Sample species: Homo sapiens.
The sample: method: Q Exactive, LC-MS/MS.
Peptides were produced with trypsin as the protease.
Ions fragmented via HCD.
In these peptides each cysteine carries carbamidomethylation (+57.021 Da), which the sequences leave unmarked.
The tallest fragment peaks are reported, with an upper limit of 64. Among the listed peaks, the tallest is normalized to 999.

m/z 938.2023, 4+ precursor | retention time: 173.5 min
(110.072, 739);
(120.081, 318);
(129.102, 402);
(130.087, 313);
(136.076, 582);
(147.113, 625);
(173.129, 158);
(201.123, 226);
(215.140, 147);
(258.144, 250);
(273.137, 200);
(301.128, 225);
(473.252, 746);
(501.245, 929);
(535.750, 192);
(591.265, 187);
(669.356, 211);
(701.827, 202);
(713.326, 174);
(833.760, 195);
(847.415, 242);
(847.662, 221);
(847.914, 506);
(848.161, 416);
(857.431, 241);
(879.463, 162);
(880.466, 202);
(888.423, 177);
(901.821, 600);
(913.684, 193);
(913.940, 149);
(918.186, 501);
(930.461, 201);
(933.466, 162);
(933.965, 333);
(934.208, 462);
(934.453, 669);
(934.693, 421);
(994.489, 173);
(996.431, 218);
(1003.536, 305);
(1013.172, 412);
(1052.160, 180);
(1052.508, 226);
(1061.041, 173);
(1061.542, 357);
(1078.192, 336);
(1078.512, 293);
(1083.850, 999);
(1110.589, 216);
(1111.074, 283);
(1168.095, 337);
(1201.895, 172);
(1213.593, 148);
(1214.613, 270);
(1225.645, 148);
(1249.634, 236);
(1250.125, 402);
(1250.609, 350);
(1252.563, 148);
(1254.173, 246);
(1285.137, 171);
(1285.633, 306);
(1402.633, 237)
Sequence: VTYHPDGPEGQAYDVDFTPPFRRINMVEELEK
Confidence: fairly confident, 90%
PTMs: none | Formula: C168H249N43O53S | Calculated mass: 3748.7832 Da | Precursor error: -0.8 ppm | Matched intensity: 71% | Bond coverage: 14 of 31 | Species: Homo sapiens | Order not shown by the fragments: V1-T2, P5-D6, G7-E9, G10-Q11, F17-T18, P19-E28, E29-E31
Marked peaks:
- 110.072: Imm-H
- 120.081: Imm-F
- 129.102: y1-H2O
- 130.087: y1-NH3
- 136.076: Imm-Y
- 147.113: y1
- 173.129: a2
- 201.123: b2
- 258.144: y2-H2O
- 273.137: internal YH-CO
- 301.128: internal YH
- 473.252: a4
- 501.245: b4
- 591.265: b11++
- 669.356: y16+++
- 713.326: b6
- 847.415: y29++++
- 847.662: y29++++ iso1
- 847.914: y29++++ iso2
- 848.161: y29++++ iso3
- 879.463: y14++
- 933.965: p-NH3++++
- 934.208: p-NH3++++ iso1
- 934.453: p-NH3++++ iso2
- 996.431: b9
- 1003.536: y16++
- 1013.172: y26+++
- 1061.041: y17++
- 1061.542: y17++ iso1
- 1078.192: b28+++
- 1083.850: y28+++
- 1110.589: y18++
- 1168.095: y19++
- 1201.895: b31+++
- 1249.634: y20++
- 1250.125: y20++ iso1
- 1250.609: p+++
- 1252.563: b12
- 1285.137: y21++
- 1285.633: y21++ iso1